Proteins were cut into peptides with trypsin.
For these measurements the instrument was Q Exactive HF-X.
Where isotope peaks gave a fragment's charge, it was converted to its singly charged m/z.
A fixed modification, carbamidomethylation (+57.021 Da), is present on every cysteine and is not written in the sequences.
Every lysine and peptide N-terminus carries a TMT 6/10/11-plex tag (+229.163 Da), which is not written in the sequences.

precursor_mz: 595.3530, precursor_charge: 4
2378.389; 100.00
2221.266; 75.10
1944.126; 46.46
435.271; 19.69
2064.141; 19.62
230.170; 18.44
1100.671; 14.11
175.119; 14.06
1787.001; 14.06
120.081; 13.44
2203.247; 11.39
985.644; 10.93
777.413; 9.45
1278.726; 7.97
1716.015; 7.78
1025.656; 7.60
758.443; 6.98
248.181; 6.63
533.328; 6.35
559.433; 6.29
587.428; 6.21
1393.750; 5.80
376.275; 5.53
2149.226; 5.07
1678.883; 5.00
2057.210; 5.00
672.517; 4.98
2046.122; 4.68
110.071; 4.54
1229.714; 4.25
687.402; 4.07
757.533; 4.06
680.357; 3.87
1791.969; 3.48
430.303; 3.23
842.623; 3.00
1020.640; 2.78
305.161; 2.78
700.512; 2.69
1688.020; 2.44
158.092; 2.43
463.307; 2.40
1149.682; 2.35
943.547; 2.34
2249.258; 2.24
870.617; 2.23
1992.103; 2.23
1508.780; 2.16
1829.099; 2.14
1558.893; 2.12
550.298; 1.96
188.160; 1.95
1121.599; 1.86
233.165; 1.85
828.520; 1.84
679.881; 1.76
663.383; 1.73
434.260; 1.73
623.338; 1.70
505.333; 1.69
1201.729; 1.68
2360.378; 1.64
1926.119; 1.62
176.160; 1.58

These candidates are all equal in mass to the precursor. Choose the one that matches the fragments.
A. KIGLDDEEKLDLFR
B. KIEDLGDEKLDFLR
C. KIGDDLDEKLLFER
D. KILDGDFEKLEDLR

Option A, KIGLDDEEKLDLFR. In terms of matched b and y ions, the counts are 23 for A, 15 for B, 8 for C and 9 for D.

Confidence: 99%
Peak assignments:
120.081: imm F
158.092: y1-NH3
175.119: y1
230.170: tag ion
305.161: y2-NH3
435.271: y3
550.298: y4
559.433: a1
587.428: b1
663.383: y5
672.517: a2
679.881: b8^2
700.512: b2
757.533: b3
842.623: a4
870.617: b4
985.644: b5
1020.640: y6
1100.671: b6
1149.682: y7
1229.714: b7
1278.726: y8
1393.750: y9
1508.780: y10
1678.883: y12
1688.020: a9
1716.015: b9
1791.969: y13
1829.099: b10
1926.119: b11-H2O
1944.126: b11
2057.210: b12
2378.389: prec